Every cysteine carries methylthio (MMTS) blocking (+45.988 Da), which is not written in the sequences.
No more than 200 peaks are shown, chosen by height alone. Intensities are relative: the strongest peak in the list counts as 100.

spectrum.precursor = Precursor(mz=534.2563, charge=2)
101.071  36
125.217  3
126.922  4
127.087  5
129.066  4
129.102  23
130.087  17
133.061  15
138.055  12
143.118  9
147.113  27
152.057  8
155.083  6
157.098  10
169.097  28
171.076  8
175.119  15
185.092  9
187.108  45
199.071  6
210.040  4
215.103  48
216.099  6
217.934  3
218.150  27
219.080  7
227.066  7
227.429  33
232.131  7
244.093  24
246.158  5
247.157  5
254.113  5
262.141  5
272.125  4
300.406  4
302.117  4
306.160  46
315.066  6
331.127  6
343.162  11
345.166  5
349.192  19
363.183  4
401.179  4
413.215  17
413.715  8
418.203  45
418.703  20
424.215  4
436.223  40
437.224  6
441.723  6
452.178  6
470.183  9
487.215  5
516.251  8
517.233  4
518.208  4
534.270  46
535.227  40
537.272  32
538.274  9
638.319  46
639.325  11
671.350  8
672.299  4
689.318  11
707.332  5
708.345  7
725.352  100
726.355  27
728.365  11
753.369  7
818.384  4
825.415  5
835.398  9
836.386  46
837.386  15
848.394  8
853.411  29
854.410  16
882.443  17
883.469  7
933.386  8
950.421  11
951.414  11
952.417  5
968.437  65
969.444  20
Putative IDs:
1) VDQSTTSMAK (confidence 99%)
Modified residues: none; Molecular formula: C42H74N12O18S; Calculated monoisotopic mass: 1066.4965 Da; Bonds covered: 9 of 9; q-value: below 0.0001; Source protein: Inhibitor of nuclear factor kappa-B kinase-interacting protein (IKBIP, Q70UQ0); Organism: Homo sapiens; Measured neutral mass: 1066.498 Da; Order not shown by the fragments: none
Assignments:
101.071	imm. Q
129.102	y1-H2O
130.087	y1-NH3
147.113	y1
187.108	a2
215.103	b2
216.099	internal-QS
218.150	y2
219.080	internal-SM
244.093	internal-DQ
331.127	internal-DQS
343.162	b3
349.192	y3
363.183	y7^2
418.203	y8-H2O^2
418.703	y8-H2O^2 13C
436.223	y4
437.224	y4 13C
537.272	y5
538.274	y5 13C
638.319	y6
639.325	y6 13C
725.352	y7
726.355	y7 13C
835.398	y8-H2O
836.386	y8-NH3
837.386	y8-NH3 13C
853.411	y8
854.410	y8 13C
950.421	y9-H2O
951.414	y9-NH3
952.417	y9-NH3 13C
968.437	y9
969.444	y9 13C

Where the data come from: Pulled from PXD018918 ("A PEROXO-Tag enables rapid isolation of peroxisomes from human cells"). The sample comes from Homo sapiens. Conditions of this sample: strain: HEK293T; material: whole-cell lysate; extract: none (whole-cell digest); pool: Control-PEROXO and HA-PEROXO cells combined, high pH fractionated. The proteins had been digested by trypsin. Acquisition instrument: Q Exactive HF-X.